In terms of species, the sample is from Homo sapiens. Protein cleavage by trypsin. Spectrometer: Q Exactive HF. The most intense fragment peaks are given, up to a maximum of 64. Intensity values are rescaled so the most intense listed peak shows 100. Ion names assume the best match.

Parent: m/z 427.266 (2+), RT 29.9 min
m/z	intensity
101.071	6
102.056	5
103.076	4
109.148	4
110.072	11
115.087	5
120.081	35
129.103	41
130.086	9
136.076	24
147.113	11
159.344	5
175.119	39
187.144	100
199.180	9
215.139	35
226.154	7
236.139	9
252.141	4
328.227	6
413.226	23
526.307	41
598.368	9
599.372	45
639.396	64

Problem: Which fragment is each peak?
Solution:
a2	187.144
y5	639.396
y4	526.307
y1	175.119
b2	215.139
y3	413.226
immonium H	110.072
b3	328.227

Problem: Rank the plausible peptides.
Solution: TLLLTHR
Match probability: 0.95

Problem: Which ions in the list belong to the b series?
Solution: b2 and b3.

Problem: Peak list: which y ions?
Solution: y1, y3, y4 and y5.